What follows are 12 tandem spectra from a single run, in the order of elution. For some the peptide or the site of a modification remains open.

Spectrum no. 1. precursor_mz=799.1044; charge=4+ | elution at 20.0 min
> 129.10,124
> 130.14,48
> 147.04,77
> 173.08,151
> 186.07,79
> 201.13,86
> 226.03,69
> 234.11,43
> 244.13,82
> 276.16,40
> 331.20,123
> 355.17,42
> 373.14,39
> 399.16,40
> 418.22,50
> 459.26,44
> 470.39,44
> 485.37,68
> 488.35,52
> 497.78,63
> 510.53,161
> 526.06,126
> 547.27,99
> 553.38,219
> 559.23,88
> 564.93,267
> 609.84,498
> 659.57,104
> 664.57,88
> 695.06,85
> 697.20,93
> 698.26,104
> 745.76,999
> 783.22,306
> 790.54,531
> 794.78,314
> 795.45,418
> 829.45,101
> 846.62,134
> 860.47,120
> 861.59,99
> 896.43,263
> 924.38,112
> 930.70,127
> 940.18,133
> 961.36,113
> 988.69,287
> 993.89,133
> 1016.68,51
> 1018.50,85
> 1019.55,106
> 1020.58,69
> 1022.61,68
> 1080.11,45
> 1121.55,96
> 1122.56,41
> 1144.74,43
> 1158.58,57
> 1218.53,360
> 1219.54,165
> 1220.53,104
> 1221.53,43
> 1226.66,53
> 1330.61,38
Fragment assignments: 147.04 [y1 +K], 234.11 [y2 +S], 418.22 [y4 +SP], 961.36 [y9], 1018.50 [y10 +G], 1121.55 [y11 +C], 1218.53 [y12 +P], 609.84 [y12^2], 1022.61 [y30^3], 244.13 [b2 +KD], 1158.58 [b11], 860.47 [b16^2], 924.38 [b18^2 +AG], 988.69 [b19^2 +Q], 659.57 [b19^3], 129.10 [y1-H2O], 829.45 [y8-NH3], 331.20 [y3 or b3], 1122.56 [y11 isotope], 1219.54 [y12 isotope]
Best candidate: KDSAFGSKHEAPSS(+79.97)PLAGQPCGDDQNASPSK
P(correct): 45%
Runners-up: KDS(+79.97)AFGSKHEAPSSPLAGQPCGDDQNASPSK [20%]; KDSAFGSKHEAPS(+79.97)SPLAGQPCGDDQNASPSK [15%]; KDSAFGS(+79.97)KHEAPSSPLAGQPCGDDQNASPSK [10%]

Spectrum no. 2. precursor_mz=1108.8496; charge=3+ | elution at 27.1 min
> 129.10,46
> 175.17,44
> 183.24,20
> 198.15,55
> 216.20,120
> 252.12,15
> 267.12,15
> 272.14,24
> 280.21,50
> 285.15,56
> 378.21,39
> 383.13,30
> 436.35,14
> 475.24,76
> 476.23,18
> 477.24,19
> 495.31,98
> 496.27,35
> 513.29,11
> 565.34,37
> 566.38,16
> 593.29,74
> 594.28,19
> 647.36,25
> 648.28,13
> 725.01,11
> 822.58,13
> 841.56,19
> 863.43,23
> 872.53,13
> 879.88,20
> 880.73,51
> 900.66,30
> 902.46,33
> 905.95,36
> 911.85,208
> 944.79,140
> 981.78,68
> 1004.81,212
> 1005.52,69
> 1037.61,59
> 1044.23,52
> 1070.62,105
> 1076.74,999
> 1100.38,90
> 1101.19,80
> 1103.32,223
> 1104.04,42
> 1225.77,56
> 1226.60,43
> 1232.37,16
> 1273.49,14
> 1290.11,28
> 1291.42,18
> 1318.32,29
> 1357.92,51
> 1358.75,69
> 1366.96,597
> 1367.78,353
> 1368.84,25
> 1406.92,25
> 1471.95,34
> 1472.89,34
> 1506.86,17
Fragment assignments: 175.17 [y1 +R], 475.24 [y3 +YH], 647.36 [y5 +GD], 863.43 [y7 +SE], 900.66 [y16^2], 1044.23 [y19^2 +GTE], 1100.38 [y20^2 +L], 1225.77 [y22^2 +SY], 1318.32 [y24^2 +GQ], 1366.96 [y25^2 +P], 911.85 [y25^3], 1471.95 [y27^2 +PI], 981.78 [y27^3], 216.20 [b2 +SK], 383.13 [b3 +S(+79.97)], 593.29 [b5 +PI], 1004.81 [y28-H3PO4^3], 198.15 [b2-H2O], 285.15 [b3-H3PO4], 495.31 [b5-H3PO4], 565.34 [a5], 476.23 [y3 isotope], 496.27 [b5-H3PO4 isotope], 594.28 [b5 isotope], 648.28 [y5 isotope]
Best candidate: SKS(+79.97)PIPGQSYLGTERPSSVSSVHSEGDYHR
P(correct): 90%
Runners-up: S(+79.97)KSPIPGQSYLGTERPSSVSSVHSEGDYHR [5%]
Residues the ladder does not order: S1-K2, P4-I5, G7-Q8, S9-Y10, G12-E14, R15-H23, S24-E25, G26-D27, Y28-H29

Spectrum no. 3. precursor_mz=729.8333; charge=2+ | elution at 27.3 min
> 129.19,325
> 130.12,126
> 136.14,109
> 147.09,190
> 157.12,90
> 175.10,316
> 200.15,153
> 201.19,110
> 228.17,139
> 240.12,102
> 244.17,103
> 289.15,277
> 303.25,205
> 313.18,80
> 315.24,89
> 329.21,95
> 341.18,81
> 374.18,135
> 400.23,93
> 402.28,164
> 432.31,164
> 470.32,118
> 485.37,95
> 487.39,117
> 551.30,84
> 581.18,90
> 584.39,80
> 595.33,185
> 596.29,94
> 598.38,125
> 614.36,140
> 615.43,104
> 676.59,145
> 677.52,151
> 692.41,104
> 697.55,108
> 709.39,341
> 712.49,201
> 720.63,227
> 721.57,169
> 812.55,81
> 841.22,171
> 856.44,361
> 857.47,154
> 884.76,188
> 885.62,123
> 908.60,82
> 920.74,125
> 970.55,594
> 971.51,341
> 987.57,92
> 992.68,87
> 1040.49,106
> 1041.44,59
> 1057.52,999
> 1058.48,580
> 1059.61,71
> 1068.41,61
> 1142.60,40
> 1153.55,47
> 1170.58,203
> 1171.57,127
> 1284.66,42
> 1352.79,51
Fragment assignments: 303.25 [y2 +QR], 432.31 [y3 +E], 595.33 [y4 +Y], 709.39 [y5 +N], 856.44 [y6 +F], 970.55 [y7 +N], 1057.52 [y8 +S], 1170.58 [y9 +L], 289.15 [b3 +SSN], 402.28 [b4 +L], 692.41 [y5-NH3], 1040.49 [y8-NH3], 1153.55 [y9-NH3], 677.52 [y11-H2O^2], 147.09 [a2], 374.18 [a4], 157.12 [b2-H2O or y1-H2O], 175.10 [b2 or y1], 136.14 [immonium Y], 596.29 [y4 isotope], 857.47 [y6 isotope], 971.51 [y7 isotope], 1041.44 [y8-NH3 isotope], 1058.48 [y8 isotope], 1171.57 [y9 isotope]
Best candidate: SSNLSNFNYEQR
P(correct): 99%
Residues the ladder does not order: S1-N3, Q11-R12

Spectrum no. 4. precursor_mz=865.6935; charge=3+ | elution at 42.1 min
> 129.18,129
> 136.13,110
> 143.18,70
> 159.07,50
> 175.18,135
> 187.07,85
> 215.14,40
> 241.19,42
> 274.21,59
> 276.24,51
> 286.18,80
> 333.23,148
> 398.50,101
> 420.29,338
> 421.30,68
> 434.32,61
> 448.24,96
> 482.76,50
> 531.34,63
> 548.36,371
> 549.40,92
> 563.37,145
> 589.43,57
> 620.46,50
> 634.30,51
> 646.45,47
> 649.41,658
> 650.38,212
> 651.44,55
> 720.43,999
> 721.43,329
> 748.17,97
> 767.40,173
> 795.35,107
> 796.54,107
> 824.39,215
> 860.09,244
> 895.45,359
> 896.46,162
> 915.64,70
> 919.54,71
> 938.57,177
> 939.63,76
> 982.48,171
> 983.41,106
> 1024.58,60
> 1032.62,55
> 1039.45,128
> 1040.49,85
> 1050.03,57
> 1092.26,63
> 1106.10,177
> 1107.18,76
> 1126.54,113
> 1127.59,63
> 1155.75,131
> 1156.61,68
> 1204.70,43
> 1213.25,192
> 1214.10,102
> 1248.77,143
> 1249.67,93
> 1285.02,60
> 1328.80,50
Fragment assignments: 448.24 [y4], 563.37 [y5 +N(+0.98)], 589.43 [y16^3], 129.18 [y1-H2O], 187.07 [y2-NH3], 748.17 [y7-NH3], 938.57 [y17-H2O^2], 649.41 [b13^2 or b19^3], 860.09 [p-H2O^3]
Best candidate: SLNGGSDAQESNHPQHNGDSN(+0.98)EDGK
P(correct): 25%

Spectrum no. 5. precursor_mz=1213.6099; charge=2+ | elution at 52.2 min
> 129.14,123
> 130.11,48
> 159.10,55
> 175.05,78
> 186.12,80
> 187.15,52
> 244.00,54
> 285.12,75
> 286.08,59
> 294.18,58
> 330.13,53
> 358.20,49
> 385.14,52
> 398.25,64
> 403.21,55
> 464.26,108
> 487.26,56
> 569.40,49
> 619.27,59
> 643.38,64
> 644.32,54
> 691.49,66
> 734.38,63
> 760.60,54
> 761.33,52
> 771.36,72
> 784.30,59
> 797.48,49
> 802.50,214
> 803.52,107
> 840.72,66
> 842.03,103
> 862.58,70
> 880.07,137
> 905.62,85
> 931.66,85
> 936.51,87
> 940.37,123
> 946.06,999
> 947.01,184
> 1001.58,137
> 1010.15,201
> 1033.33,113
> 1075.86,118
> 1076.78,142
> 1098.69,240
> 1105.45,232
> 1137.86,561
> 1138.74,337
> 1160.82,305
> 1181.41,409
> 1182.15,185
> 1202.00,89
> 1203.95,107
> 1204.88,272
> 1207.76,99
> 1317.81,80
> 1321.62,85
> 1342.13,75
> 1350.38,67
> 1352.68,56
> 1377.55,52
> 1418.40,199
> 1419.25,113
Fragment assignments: 464.26 [y4], 802.50 [y7 +PIQ], 931.66 [y8 +E], 643.38 [b6], 771.36 [b7 +Q], 1352.68 [b12], 1010.15 [b19^2], 129.14 [y1-H2O], 784.30 [y7-H2O], 385.14 [b4-NH3], 487.26 [a5], 1203.95 [p-H2O^2], 803.52 [y7 isotope]
Best candidate: TENGLKQM(+15.99)SFSLAAEPIQGPYK isolated at M+1
P(correct): 60%

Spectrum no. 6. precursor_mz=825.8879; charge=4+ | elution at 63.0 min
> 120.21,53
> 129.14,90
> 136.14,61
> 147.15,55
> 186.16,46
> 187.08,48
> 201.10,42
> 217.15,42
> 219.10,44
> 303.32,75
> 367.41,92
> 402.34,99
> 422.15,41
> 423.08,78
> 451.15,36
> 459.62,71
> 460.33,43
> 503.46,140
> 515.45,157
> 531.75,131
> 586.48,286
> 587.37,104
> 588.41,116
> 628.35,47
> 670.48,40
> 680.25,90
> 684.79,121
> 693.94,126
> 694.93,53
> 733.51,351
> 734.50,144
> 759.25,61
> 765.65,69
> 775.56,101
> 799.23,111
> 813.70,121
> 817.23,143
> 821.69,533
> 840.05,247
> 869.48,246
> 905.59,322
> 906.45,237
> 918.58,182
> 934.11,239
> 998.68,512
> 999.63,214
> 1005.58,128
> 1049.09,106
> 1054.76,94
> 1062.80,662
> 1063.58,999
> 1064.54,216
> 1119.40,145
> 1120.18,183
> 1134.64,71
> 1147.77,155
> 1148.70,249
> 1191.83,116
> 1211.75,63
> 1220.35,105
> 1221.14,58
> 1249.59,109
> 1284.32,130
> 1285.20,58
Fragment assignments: 147.15 [y1 +K], 303.32 [y2 +R], 402.34 [y3 +V], 515.45 [y4 +I], 586.48 [y5 +A], 733.51 [y6 +F], 367.41 [y6^2], 918.58 [y8 +GQ], 1005.58 [y9 +S], 503.46 [y9^2], 1062.80 [y10 +G], 588.41 [y11^2 +L], 998.68 [b16^2], 1063.58 [b17^2 +E], 1120.18 [b18^2 +L], 1148.70 [b19^2 +G], 129.14 [y1-H2O], 1211.75 [b21-H2O^2], 905.59 [b14^2 or b23^3], 821.69 [p-H2O^4], 120.21 [immonium F], 136.14 [immonium Y], 587.37 [y5 isotope], 734.50 [y6 isotope]
Best candidate: (+43.01)-STFRQEDVEDHYEMGEELGSGQFAIVRK
P(correct): 70%

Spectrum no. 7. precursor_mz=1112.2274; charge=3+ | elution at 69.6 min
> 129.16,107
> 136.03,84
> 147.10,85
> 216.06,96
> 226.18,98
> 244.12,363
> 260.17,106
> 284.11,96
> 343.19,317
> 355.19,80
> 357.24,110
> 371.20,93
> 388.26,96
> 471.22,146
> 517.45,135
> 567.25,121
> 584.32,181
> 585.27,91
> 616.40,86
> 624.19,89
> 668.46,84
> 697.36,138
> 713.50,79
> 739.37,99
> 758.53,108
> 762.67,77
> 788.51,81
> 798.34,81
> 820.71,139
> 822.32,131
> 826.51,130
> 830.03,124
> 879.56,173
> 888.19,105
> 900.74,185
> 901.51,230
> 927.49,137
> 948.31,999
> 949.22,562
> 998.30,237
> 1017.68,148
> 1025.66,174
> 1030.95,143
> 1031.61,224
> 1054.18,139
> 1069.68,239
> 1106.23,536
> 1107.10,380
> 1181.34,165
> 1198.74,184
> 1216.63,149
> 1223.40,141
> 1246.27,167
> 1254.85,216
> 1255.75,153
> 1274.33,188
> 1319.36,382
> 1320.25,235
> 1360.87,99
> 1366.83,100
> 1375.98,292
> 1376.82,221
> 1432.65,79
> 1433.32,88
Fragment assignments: 147.10 [y1 +K], 260.17 [y2 +L], 388.26 [y3 +Q], 517.45 [y4 +E], 616.40 [y5 +V], 1216.63 [y10], 713.50 [y18^3], 1254.85 [y21^2 +IEK], 1319.36 [y22^2 +E], 1375.98 [y23^2 +L], 1432.65 [y24^2 +L], 244.12 [b2 +NE], 343.19 [b3 +V], 471.22 [b4 +Q], 584.32 [b5 +L], 697.36 [b6 +L], 826.51 [b7 +E], 879.56 [b15^2], 129.16 [y1-H2O], 371.20 [y3-NH3], 1366.83 [y23-H2O^2], 226.18 [b2-H2O], 567.25 [b5-NH3], 216.06 [a2], 1069.68 [y18^2 or y9-H2O], 1106.23 [p-H2O^3], 585.27 [b5 isotope]
Best candidate: NEVQLLEIEKSHIHSQCEELQTEVEQLK isolated at M+1
P(correct): 98%
Residues the ladder does not order: N1-E2, I8-K10, S11-S15, Q16-E18, E19-E23

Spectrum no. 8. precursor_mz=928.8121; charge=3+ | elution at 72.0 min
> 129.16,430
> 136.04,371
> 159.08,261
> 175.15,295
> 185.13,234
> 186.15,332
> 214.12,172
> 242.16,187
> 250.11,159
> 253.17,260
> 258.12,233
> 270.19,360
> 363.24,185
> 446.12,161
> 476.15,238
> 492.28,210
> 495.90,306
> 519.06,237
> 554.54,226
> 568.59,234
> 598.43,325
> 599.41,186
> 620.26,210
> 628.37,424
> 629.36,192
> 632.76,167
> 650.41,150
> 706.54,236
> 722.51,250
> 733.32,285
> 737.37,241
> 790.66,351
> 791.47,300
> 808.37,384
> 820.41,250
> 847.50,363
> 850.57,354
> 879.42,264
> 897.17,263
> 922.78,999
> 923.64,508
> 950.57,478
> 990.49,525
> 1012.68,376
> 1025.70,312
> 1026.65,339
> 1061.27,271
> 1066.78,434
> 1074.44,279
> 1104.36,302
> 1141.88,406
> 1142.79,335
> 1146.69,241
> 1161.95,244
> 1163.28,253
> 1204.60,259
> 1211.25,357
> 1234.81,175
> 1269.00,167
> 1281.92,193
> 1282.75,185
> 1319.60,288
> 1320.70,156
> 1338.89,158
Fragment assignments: 250.11 [y2 +CK], 363.24 [y3 +I], 492.28 [y4 +E], 620.26 [y5 +Q], 733.32 [y6 +L], 847.50 [y7 +N], 1204.60 [y10 +NNE], 1319.60 [y11 +D], 270.19 [b2 +LR], 136.04 [b2^2], 722.51 [b6], 850.57 [b7 +K], 519.06 [b8^2 +W], 568.59 [b9^2 +V], 632.76 [b10^2 +E], 790.66 [b13^2 +EAD], 1146.69 [b19^2], 1211.25 [b20^2 +E], 129.16 [y1-H2O], 253.17 [b2-NH3], 242.16 [a2], 922.78 [p-H2O^3], 159.08 [immonium W], 1320.70 [y11 isotope]
Best candidate: LRPLLEKWVEEADNNENLQEICK isolated at M+1
P(correct): 90%
Residues the ladder does not order: L1-R2, P3-E6, E11-A12, N14-E16, C22-K23

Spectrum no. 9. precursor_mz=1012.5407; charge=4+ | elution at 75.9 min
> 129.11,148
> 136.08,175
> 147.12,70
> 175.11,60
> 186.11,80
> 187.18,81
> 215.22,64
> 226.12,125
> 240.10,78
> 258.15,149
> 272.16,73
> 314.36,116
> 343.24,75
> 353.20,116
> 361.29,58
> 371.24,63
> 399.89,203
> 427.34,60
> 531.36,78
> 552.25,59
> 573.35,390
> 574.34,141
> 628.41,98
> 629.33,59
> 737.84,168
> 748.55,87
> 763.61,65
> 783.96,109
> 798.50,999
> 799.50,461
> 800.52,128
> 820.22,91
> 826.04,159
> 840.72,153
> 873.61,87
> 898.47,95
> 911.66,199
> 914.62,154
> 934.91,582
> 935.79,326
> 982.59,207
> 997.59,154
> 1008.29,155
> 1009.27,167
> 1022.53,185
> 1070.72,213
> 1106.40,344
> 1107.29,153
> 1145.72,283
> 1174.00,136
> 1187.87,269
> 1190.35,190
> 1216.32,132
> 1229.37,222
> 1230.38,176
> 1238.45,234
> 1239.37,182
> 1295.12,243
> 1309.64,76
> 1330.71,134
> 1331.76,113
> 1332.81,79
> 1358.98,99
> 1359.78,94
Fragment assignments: 147.12 [y1 +K], 361.29 [y3 +LT], 573.35 [y5 +PD], 798.50 [y7 +PQ], 399.89 [y7^2], 911.66 [y8 +I], 982.59 [y9 +A], 1145.72 [y10 +Y], 1330.71 [y12 +GQ], 258.15 [b3 +GVT], 371.24 [b4 +I], 783.96 [b15^2], 840.72 [b16^2 +I], 1070.72 [b21^2], 1106.40 [b22^2 +A], 737.84 [b22^3], 1187.87 [b23^2 +Y], 1238.45 [b24^2 +T], 826.04 [b24^3], 1358.98 [b26^2 +IQ], 1022.53 [b29^3 +GQY], 240.10 [b3-H2O], 353.20 [b4-H2O], 997.59 [b20-H2O^2], 129.11 [a2 or y1-H2O], 1229.37 [b24-H2O^2 or b35^3], 136.08 [immonium Y], 574.34 [y5 isotope], 799.50 [y7 isotope], 1331.76 [y12 isotope]
Best candidate: GVTIPYRPKPSSSPVIFAGGQAYTIQGQYAIPQPDLTK isolated at M+1
P(correct): 35%

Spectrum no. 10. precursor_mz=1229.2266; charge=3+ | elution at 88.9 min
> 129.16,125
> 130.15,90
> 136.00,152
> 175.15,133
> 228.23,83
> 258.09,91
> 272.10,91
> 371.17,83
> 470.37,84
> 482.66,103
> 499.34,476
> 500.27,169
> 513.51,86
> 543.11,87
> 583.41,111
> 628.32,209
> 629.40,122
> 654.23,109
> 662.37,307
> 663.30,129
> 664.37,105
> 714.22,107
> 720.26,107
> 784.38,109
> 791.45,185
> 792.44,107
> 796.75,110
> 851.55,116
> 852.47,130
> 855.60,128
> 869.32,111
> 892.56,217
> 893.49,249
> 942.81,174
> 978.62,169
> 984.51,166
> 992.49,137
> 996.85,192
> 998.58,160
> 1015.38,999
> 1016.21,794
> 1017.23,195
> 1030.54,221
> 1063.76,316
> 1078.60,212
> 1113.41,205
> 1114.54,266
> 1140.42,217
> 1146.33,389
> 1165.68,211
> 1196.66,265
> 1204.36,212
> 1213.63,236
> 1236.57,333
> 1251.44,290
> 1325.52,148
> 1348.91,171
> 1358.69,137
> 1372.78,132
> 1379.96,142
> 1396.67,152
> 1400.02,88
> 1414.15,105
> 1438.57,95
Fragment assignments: 175.15 [y1 +R], 499.34 [y4 +PVQ], 662.37 [y5 +Y], 791.45 [y6 +E], 892.56 [y7 +T], 1372.78 [y11], 1015.38 [y17^2], 1251.44 [y22^2], 784.38 [b6], 984.51 [b8 +AE], 1113.41 [b9 +E], 628.32 [b11^2 +AA], 500.27 [y4 isotope], 663.30 [y5 isotope], 792.44 [y6 isotope]
Best candidate: YYRDSVAEEAADLDGEINLSTCYDVTEYPVQR isolated at M+1
P(correct): 75%
Runners-up: YYRDSVAEEAADLDGEIN(+0.98)LSTCYDVTEYPVQR [10%]; YYRDSVAEEAADLDGEINLSTCYDVTEYPVQ(+0.98)R [5%]

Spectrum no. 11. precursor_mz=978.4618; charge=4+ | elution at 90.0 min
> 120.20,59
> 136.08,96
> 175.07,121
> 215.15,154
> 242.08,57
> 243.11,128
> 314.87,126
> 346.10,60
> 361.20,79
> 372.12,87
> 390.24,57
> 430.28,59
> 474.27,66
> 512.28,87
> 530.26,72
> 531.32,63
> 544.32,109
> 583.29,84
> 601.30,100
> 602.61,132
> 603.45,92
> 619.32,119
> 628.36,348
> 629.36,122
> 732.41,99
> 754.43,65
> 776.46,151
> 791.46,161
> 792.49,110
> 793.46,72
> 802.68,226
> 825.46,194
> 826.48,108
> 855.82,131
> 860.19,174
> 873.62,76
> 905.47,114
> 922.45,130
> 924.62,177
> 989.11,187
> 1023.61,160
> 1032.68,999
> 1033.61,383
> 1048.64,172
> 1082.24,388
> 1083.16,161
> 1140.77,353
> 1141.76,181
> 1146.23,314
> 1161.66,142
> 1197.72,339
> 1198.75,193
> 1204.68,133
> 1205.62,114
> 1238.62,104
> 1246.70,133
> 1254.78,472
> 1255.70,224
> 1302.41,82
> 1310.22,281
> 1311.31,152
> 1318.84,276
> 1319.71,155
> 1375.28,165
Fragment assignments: 175.07 [y1 +R], 361.20 [y3 +VS], 474.27 [y4 +I], 776.46 [y7 +SSQ], 905.47 [y8 +E], 1204.68 [y11 +PAM], 802.68 [y15^2], 860.19 [y16^2 +D], 924.62 [y17^2 +E], 989.11 [y18^2 +E], 1032.68 [y19^2 +S], 1082.24 [y20^2 +V], 1146.23 [y21^2 +Q], 1197.72 [y22^2 +C], 1254.78 [y23^2 +N], 1318.84 [y24^2 +Q], 1375.28 [y25^2 +L], 243.11 [b2 +EL], 390.24 [b3 +F], 619.32 [b6 +ASA], 732.41 [b7 +L], 1048.64 [b10 +SND], 1161.66 [b11 +L], 372.12 [b3-H2O], 530.26 [b5-H2O], 601.30 [b6-H2O], 215.15 [a2], 791.46 [a8], 1246.70 [a12], 120.20 [immonium F], 1205.62 [y11 isotope]
Best candidate: ELFASALSNDLLQNCQVSEEDGRGEPAMESSQIVSR isolated at M+1
P(correct): 85%
Residues the ladder does not order: E1-L2, A4-A6, S8-D10, G22-E25, P26-M28, S30-Q32, V34-S35

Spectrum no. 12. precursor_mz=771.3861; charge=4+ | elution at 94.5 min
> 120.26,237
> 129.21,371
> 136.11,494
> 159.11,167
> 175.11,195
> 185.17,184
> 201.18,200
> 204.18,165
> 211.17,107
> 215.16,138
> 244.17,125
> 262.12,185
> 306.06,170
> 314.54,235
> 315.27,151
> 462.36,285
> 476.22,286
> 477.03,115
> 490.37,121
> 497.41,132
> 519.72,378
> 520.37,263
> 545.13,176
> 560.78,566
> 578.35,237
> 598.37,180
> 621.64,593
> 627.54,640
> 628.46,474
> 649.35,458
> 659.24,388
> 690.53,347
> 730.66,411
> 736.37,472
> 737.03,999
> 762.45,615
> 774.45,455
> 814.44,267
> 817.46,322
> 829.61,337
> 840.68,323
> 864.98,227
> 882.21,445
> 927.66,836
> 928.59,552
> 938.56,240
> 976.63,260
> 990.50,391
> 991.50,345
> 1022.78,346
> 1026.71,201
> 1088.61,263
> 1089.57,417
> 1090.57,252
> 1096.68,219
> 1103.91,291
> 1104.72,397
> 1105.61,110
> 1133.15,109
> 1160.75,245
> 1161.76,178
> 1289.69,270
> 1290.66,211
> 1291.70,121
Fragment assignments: 204.18 [y2 +GK], 578.35 [y6], 649.35 [y7 +A], 762.45 [y8 +L], 990.50 [y10 +DL], 1089.57 [y11 +V], 1289.69 [y13 +SL], 1022.78 [y19^2], 814.44 [b8], 476.22 [b9^2 +H], 519.72 [b10^2 +S], 690.53 [b13^2 +PLM], 840.68 [b15^2 +YH], 560.78 [b15^3], 598.37 [b16^3 +I], 627.54 [b17^3 +S], 1103.91 [b20^2 +LVD], 1160.75 [b21^2 +L], 774.45 [b21^3], 129.21 [y1-H2O], 315.27 [y3-H2O], 136.11 [immonium Y], 1090.57 [y11 isotope], 1290.66 [y13 isotope]
Best candidate: AARDGVEDHSPLMYHISLVDLLAACAEGK isolated at M+1
P(correct): 99%
Residues the ladder does not order: A1-D8, P11-M13, Y14-H15, A24-E27, G28-K29

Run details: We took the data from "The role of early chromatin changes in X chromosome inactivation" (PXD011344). Sample source (organism): Mus musculus. The study examines the order of chromatin and transcription changes during X chromosome loss of activity, induced by doxycycline-driven Xist expression in female mouse embryonic stem cells. To find HDAC3 interaction partners, anti-FLAG immunoprecipitations from endogenously 3xFLAG-tagged HDAC3 cells were compared with untagged parental cells by label-free mass spectrometry, in five replicates each. Experimental condition: strain: TX1072 female embryonic stem cell line or derived clone; material: embryonic stem cell nuclear extract; extract: anti-FLAG immunoprecipitation, on-bead digest. The digestion used trypsin. The peptide ions were fragmented by HCD; the mass spectrometer was Orbitrap Fusion. MS2 resolution: low (0.5 m/z tolerance).